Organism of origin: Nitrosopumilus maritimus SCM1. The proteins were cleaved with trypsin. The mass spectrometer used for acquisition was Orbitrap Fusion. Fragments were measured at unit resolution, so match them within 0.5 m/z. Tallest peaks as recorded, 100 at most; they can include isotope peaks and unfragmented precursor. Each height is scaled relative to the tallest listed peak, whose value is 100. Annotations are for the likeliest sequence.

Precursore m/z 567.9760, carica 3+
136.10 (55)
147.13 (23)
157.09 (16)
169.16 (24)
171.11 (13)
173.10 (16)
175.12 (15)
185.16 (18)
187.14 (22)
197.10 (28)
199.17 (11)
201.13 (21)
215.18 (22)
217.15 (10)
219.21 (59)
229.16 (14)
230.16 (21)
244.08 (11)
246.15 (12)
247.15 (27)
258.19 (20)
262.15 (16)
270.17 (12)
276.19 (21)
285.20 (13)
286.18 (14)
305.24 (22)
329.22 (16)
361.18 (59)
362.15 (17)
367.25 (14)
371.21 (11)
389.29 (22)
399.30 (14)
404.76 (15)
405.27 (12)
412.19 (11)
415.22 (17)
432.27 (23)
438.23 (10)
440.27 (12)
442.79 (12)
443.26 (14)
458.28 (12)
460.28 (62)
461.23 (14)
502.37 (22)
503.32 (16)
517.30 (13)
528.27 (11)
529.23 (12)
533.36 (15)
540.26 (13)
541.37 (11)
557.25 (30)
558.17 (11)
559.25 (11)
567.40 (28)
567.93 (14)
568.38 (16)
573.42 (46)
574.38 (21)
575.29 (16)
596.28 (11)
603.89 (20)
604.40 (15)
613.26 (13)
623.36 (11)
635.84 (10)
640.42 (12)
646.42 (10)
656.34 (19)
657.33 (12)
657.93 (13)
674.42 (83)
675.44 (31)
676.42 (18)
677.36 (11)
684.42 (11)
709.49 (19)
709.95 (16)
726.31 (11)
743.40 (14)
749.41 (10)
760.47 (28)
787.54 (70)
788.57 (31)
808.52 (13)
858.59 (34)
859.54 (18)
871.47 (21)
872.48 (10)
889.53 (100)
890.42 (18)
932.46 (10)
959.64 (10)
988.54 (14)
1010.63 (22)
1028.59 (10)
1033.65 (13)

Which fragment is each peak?
147.13: y1 +K | 276.19: y2 +E | 389.29: y3 +I | 502.37: y4 +I | 573.42: y5 +A | 674.42: y6 +T | 787.54: y7 +L | 858.59: y8 +A | 959.64: y9 +T | 246.15: b2 +MN | 361.18: b3 +D | 460.28: b4 +V | 557.25: b5 +P | 656.34: b6 +V | 743.40: b7 +S | 458.28: b9^2 +TA | 1028.59: b10 +L | 258.19: y2-H2O | 540.26: b5-NH3 | 362.15: b3+i | 461.23: b4+i | 558.17: b5+i | 574.38: y5+i | 675.44: y6+i | 788.57: y7+i | 859.54: y8+i

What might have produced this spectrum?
{"MNDVPVSTALTAIIEK": "confident"}

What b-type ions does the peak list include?
b2, b3, b4, b5, b6, b7, b9 and b10.